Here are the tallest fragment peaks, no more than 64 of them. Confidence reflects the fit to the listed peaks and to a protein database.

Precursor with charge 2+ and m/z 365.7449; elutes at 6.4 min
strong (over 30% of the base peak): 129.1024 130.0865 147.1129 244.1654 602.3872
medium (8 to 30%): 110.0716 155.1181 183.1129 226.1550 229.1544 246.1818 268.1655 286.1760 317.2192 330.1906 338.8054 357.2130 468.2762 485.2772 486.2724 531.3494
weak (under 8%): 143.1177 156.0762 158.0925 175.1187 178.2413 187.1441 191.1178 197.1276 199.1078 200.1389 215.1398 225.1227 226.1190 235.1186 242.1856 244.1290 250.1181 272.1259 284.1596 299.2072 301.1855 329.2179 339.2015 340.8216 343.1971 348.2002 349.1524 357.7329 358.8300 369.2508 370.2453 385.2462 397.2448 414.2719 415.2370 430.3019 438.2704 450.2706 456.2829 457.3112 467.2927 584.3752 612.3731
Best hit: KATIAVK, 0.99
Formula: C33H63N9O9
Theoretical neutral mass: 729.4749 Da
Intensity explained: 67%
Bond coverage: 6 of 6
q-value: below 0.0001
Neutral mass: 729.475 Da
Order not shown by the fragments: none
Interpreted peaks:
- y1-H2O, 129.1024
- y1, 147.1129
- y6, 602.3872
- y1-NH3, 130.0865
- int(ATIA), 357.2130
- int(ATI), 286.1760
- y5, 531.3494
- y2, 246.1818
- y3, 317.2192
- int(ATI-H2O), 268.1655
- b5-NH3, 468.2762
- y2-NH3, 229.1544
- b2-NH3, 183.1129
- b6, 584.3752
- b4-NH3, 397.2448
- y4, 430.3019
- int(TI), 215.1398
- int(TI-CO), 187.1441
- b3-NH3, 284.1596
- b2, 200.1389
- b5-H2O, 467.2927
- b4, 414.2719
- b3, 301.1855
- int(TIAV), 385.2462
- y3-H2O, 299.2072
- int(TI-H2O), 197.1276

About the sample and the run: The material is from Moorella thermoacetica ATCC 39073. Recorded for this sample: strain: ATCC 39073. The peptides come from proteins digested with trypsin. Peptides were fragmented with HCD and the spectra were recorded on Orbitrap Fusion Lumos.